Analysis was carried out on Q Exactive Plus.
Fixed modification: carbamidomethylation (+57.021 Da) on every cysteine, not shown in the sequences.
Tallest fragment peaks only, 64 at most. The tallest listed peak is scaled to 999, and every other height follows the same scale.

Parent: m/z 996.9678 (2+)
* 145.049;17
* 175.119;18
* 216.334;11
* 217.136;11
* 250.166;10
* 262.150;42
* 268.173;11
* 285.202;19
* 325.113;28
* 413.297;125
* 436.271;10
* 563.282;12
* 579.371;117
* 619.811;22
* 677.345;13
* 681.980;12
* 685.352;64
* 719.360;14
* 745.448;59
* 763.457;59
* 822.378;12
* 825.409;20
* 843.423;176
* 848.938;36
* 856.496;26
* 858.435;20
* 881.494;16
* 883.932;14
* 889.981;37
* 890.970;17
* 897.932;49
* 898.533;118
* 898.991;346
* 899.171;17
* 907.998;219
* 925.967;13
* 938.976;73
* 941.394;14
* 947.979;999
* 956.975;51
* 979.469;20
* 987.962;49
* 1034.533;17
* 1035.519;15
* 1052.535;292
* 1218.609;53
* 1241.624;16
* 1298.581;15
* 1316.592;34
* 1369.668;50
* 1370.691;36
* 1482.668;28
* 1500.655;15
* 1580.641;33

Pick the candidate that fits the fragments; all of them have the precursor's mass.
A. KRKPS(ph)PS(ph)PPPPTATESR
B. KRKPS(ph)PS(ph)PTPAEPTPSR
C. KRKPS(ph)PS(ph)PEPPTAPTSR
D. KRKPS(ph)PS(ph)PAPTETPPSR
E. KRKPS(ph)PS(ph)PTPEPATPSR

KRKPS(ph)PS(ph)PPPPTATESR, choice A. Count the b and y ions that match: 11 for A, 9 for B, 9 for C, 9 for D and 9 for E.

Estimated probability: 99%
Marked peaks:
175.119: y1
262.150: y2
563.282: y5
858.435: y8
1052.535: y10
1316.592: y12
1580.641: y14
285.202: b2
413.297: b3
677.345: b5
941.394: b7
1034.533: y10-H2O
1035.519: y10-NH3
1218.609: y12-H3PO4
1298.581: y12-H2O
1482.668: y14-H3PO4
883.932: y16-H3PO4^2
268.173: b2-NH3
579.371: b5-H3PO4
843.423: b7-H3PO4
947.979: prec-H3PO4^2
987.962: prec-H2O^2